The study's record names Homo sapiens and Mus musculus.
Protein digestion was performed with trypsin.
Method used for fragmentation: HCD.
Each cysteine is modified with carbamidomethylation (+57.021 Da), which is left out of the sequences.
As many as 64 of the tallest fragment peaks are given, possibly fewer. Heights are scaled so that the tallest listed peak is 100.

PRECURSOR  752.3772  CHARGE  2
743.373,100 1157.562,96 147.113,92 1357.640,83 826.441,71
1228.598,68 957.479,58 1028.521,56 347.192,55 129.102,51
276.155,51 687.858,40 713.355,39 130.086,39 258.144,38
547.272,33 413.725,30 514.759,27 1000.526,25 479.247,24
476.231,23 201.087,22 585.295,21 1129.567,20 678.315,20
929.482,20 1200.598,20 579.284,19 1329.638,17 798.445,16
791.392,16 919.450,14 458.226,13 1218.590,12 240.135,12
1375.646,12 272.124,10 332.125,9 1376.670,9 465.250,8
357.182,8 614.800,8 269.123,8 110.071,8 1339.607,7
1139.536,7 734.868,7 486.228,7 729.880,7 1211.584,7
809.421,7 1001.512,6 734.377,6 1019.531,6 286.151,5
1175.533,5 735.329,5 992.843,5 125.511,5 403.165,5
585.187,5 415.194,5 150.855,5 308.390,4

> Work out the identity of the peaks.
147.113 y1 | 276.155 y2 | 347.192 y3 | 476.231 y4 | 547.272 y5 | 678.315 y6 | 791.392 y7 | 919.450 y8 | 1218.590 y11 | 687.858 y12^2 | 286.151 b2 | 415.194 b3 | 486.228 b4 | 585.295 b5 | 713.355 b6 | 357.182 b6^2 | 826.441 b7 | 413.725 b7^2 | 957.479 b8 | 479.247 b8^2 | 1028.521 b9 | 514.759 b9^2 | 1157.562 b10 | 579.284 b10^2 | 1228.598 b11 | 614.800 b11^2 | 1357.640 b12 | 129.102 y1-H2O | 130.086 y1-NH3 | 258.144 y2-H2O | 458.226 y4-H2O | 1000.526 y9-H2O | 1001.512 y9-NH3 | 1200.598 y11-H2O | 269.123 b2-NH3 | 809.421 b7-NH3 | 1139.536 b10-H2O | 1211.584 b11-NH3 | 798.445 a7 | 929.482 a8 | 1129.567 a10 | 1329.638 a12 | 743.373 p-H2O^2 | 201.087 internal EA | 272.124 internal AEA | 332.125 internal MAE | 403.165 internal MAEA

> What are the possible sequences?
#1 EREAVQLMAEAEK	confident

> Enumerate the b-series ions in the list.
b2, b3, b4, b5, b6, b7, b8, b9, b10, b11 and b12.

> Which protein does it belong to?
Beta-soluble NSF attachment protein (NAPB, Q9H115, Homo sapiens), residues 7 to 19; the same sequence is also encoded elsewhere (other genes: 1).